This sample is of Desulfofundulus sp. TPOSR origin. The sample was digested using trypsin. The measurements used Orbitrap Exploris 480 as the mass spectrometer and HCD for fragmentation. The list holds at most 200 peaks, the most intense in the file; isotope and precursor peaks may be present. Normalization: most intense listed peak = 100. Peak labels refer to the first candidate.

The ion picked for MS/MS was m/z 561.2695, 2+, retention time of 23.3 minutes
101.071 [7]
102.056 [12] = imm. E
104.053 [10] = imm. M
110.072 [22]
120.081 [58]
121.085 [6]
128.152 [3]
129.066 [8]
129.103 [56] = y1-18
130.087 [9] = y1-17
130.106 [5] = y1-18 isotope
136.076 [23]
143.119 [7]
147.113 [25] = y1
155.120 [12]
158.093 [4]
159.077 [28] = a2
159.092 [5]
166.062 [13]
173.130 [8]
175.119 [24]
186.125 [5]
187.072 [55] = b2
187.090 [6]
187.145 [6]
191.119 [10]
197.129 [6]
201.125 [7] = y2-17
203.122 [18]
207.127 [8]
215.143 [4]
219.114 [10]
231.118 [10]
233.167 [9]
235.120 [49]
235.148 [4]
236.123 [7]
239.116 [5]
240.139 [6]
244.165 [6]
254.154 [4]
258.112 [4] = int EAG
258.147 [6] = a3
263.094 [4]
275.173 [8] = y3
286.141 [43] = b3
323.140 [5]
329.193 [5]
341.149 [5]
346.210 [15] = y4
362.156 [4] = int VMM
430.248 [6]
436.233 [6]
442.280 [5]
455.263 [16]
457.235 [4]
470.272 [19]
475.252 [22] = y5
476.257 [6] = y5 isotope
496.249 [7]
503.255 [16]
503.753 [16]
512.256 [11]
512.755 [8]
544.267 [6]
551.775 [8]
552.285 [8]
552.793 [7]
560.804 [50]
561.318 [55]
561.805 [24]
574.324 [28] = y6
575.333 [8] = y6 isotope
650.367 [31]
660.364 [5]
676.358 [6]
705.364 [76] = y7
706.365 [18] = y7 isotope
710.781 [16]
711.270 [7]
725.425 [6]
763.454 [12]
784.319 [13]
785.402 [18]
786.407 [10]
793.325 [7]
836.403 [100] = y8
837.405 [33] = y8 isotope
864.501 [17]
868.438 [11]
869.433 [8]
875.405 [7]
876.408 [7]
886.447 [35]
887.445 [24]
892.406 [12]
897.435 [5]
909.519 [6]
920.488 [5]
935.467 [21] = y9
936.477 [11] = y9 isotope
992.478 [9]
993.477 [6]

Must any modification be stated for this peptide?
No, nothing to report.

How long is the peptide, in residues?
The peptide has 11 residues.

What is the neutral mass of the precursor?
Taking the proton mass 1.00728 off the m/z and then multiplying by 2 gives 1120.524 Da.

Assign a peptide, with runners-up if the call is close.
DAVMMVEAGAK (confidence 90%)